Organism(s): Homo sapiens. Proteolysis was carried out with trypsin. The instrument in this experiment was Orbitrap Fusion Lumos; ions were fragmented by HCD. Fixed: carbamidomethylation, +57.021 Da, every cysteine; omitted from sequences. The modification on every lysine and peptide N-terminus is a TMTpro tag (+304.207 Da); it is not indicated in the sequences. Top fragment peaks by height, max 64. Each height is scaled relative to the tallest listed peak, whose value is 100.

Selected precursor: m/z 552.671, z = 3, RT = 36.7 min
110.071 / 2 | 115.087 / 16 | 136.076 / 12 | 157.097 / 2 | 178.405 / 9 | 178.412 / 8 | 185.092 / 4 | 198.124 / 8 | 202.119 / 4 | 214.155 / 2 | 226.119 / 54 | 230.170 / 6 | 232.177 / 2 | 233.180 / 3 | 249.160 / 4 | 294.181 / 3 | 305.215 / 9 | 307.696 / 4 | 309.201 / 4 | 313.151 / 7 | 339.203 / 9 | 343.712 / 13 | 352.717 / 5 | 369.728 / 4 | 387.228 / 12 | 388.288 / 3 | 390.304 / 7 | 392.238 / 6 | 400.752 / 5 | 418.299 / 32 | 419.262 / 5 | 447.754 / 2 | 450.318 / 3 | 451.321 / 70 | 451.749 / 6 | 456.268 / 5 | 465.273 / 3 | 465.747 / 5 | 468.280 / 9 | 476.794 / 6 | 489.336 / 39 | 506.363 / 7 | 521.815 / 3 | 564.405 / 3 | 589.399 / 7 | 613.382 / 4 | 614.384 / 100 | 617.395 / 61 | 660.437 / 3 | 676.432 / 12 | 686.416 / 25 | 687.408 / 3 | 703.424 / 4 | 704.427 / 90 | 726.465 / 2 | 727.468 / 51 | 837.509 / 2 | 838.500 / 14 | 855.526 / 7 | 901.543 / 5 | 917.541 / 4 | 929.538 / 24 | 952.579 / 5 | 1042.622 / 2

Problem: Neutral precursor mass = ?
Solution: Taking the proton mass 1.00728 off the m/z and then multiplying by 3 gives 1654.991 Da.

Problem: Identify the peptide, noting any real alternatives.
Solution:
  LAQSPQLYK | 99%

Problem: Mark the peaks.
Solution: 614.384 y2, 704.427 b4, 451.321 y1, 617.395 b3, 226.119 int PQ, 727.468 y3, 489.336 b2, 418.299 b1, 686.416 b4-H2O, 929.538 b6, 838.500 y4-NH3, 676.432 a4, 136.076 immonium Y, 305.215 intact tag, 339.203 int PQL, 468.280 y5-NH3²⁺, 198.124 int PQ-CO, 589.399 a3, 313.151 int QSP, 855.526 y4, 390.304 a1, 476.794 y5²⁺, 901.543 a6, 952.579 y5, 307.696 y2²⁺, 185.092 int SP, 157.097 int SP-CO, 1042.622 b7

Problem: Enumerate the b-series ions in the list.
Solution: b1, b2, b3, b4, b6 and b7.

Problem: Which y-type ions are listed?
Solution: y1, y2, y3, y4 and y5.

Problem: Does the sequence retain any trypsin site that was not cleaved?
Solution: No.

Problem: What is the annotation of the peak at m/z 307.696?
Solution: The peak at m/z 307.696 comes from y2²⁺, that is, the last 2 residues (YK), charge 2+.